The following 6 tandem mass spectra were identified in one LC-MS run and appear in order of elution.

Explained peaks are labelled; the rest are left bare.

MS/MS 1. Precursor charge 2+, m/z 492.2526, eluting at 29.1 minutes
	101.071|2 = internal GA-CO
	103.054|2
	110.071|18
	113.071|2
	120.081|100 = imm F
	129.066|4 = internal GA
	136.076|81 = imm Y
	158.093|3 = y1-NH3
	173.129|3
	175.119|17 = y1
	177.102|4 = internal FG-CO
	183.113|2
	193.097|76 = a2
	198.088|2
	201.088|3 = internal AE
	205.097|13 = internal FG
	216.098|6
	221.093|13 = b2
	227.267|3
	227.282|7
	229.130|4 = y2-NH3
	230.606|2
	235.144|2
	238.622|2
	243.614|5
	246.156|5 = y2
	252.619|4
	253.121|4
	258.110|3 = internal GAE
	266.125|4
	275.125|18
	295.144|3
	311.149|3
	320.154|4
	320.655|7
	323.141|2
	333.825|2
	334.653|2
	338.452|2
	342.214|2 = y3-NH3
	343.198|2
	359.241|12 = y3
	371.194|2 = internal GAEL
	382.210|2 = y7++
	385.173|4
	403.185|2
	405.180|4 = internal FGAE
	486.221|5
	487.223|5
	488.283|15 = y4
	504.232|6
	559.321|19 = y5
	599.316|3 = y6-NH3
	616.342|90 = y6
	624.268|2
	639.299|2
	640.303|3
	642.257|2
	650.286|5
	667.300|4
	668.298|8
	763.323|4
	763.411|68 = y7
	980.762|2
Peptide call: GYFGAELAR - 99%
Modifications: none

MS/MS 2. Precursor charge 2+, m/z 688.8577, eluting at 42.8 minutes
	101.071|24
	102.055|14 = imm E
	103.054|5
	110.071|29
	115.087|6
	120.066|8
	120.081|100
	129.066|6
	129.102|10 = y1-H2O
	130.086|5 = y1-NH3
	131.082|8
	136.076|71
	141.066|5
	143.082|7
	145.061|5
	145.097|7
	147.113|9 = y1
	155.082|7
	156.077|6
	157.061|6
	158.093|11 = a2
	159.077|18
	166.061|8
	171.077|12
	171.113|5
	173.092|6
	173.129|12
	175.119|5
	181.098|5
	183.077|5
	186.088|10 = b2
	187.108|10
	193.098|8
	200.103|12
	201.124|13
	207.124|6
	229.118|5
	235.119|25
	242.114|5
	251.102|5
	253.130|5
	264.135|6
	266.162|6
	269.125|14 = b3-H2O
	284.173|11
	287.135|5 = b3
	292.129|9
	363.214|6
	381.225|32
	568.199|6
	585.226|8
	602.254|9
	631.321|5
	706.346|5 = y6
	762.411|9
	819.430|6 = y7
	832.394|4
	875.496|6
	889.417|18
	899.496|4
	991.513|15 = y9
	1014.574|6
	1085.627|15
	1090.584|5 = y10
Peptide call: NATVTAIEMAVEK - 90%
Modifications: none

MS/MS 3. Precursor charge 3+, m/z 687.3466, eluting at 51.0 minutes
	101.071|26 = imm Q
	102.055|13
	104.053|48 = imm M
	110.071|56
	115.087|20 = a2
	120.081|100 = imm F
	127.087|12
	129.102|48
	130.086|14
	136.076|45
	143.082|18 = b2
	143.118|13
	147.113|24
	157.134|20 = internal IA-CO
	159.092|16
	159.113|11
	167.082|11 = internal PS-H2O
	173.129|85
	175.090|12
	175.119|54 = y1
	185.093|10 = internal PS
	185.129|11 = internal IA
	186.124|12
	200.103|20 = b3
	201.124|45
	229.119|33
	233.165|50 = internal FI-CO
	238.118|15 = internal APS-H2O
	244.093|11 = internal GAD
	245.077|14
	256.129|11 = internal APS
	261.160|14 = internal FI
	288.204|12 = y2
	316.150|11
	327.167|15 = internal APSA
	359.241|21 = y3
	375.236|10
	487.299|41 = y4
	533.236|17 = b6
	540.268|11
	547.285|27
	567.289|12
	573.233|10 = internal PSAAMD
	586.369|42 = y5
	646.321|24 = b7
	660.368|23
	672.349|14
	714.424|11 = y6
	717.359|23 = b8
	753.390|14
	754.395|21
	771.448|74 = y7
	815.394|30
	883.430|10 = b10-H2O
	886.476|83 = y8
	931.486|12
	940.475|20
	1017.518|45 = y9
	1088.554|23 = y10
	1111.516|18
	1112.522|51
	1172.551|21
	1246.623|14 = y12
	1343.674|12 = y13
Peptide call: AAGADFIAPSAAMDGQVQAIR - 99%
Modifications: none

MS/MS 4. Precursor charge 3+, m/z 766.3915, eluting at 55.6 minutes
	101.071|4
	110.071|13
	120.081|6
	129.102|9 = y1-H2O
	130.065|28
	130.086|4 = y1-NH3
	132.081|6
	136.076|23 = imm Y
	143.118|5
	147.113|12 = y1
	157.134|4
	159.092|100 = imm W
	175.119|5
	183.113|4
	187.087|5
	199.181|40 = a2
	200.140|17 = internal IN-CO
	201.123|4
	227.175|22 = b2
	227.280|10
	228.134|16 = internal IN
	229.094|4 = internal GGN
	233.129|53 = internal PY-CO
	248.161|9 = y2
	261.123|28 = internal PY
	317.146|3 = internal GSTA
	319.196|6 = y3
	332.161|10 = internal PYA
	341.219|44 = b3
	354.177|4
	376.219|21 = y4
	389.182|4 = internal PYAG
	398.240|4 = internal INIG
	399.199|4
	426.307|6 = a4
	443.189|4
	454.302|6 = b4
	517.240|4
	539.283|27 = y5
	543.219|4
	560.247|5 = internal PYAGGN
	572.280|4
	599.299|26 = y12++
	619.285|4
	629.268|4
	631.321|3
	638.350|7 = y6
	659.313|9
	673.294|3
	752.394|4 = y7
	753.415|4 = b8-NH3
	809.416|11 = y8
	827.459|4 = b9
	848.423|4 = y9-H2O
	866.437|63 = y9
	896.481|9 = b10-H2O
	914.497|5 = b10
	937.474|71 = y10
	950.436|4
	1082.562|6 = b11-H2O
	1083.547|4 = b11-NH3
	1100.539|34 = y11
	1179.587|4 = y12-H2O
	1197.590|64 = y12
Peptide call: IINIGSTAGSWPYAGGNVYGATK - 99%
Modifications: none

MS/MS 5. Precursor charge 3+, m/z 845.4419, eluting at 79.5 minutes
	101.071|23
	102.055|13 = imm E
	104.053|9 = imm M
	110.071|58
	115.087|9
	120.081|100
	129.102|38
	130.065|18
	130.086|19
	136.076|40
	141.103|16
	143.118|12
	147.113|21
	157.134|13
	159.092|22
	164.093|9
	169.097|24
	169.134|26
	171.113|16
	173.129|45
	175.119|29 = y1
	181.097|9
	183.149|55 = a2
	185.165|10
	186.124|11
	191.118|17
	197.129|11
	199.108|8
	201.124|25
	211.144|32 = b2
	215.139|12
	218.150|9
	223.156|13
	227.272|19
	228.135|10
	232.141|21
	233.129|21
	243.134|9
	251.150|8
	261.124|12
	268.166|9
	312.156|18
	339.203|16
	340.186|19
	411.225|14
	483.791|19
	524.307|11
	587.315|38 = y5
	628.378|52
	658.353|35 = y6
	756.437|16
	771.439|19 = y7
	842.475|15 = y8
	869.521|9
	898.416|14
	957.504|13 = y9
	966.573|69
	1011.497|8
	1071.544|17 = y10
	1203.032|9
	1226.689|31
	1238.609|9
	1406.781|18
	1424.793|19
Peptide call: PLPGMTLNELNGLLNDALAPVSER - 90%
Modifications: none

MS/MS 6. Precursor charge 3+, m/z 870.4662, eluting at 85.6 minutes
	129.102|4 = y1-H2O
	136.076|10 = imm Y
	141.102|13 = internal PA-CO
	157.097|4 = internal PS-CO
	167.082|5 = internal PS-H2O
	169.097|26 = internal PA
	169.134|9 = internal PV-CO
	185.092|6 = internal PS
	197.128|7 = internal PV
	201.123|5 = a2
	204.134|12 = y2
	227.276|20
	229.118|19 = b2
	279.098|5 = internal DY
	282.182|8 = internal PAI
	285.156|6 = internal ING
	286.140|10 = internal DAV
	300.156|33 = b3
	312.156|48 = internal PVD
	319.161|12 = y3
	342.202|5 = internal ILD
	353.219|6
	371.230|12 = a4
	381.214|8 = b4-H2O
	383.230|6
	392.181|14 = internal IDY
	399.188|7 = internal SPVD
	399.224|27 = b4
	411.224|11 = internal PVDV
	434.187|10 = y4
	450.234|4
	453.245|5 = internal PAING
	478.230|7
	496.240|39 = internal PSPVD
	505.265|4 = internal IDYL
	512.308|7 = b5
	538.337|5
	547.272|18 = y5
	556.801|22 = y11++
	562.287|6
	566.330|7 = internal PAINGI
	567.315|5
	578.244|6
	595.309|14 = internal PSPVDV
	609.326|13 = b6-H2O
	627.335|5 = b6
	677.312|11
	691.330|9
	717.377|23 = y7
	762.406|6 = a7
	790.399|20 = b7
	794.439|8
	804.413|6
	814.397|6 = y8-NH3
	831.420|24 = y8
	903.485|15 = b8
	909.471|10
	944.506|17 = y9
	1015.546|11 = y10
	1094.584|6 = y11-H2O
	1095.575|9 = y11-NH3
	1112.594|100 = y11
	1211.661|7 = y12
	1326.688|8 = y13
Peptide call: LDAVIDYLPSPVDVPAINGILDDGK - 99%
Modifications: none

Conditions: Protease for the digest: trypsin. Fragmentation type: HCD.